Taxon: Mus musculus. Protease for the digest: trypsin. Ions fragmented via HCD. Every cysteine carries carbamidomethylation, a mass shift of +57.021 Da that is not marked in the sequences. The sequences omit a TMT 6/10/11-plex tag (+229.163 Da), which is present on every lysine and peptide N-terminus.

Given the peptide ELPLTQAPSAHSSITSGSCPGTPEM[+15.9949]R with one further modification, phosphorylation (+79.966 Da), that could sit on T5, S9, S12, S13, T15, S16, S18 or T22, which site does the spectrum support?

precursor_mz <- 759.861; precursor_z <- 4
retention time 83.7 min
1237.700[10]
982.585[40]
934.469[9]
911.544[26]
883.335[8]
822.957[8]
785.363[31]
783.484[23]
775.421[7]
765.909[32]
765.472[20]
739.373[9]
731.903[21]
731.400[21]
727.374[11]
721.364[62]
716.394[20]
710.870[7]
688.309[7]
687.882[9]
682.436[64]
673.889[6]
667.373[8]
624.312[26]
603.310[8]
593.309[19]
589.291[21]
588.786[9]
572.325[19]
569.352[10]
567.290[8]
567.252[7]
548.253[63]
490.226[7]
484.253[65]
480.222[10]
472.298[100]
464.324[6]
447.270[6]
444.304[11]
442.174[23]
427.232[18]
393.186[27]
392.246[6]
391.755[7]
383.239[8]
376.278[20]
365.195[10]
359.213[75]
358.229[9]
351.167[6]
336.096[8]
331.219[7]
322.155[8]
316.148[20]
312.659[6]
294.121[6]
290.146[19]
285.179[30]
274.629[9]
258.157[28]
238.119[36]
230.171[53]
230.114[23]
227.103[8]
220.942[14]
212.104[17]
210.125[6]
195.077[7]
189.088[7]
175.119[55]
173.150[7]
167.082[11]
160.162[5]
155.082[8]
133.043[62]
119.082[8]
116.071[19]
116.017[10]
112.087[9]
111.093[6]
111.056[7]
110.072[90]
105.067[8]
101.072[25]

Checked against y7++ at 442.174 and y7 at 883.335: T22 fits, no fit for S18. Ion(s) y7++ at 442.174 and y7 at 883.335: match for T22, no match for S16. Placement on T22 fits y7++ at 442.174 and y7 at 883.335; placement on T15 does not. Site = T22; peptide = ELPLTQAPSAHSSITSGSCPGT[+79.9663]PEM[+15.9949]R.

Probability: 99%
Ions assigned: 101.072 immonium Q, 110.072 immonium H, 112.087 immonium R-NH3, 133.043 immonium C(cam), 155.082 internal PG, 175.119 y1, 189.088 internal TS, 212.104 internal TQ-H2O, 227.103 internal PE, 230.114 internal TQ, 230.171 cleaved tag, 258.157 y2-CH4SO, 274.629 y4++, 316.148 y5-H3PO4++, 322.155 y2, 331.219 a1, 336.096 internal PGT[+79.9663], 359.213 b1, 393.186 y7-H3PO4++, 442.174 y7++, 444.304 a2, 472.298 b2, 480.222 internal PSAHS, 484.253 y4-CH4SO, 548.253 y4, 567.252 internal PSAHSS, 569.352 b3, 682.436 b4, 687.882 b11++, 688.309 y6-H3PO4, 731.400 b12++, 731.903 b12++ M+1, 765.472 b5-H2O, 765.909 b13-H2O++, 783.484 b5, 785.363 y7-H3PO4, 883.335 y7, 911.544 b6, 982.585 b7, 1237.700 b10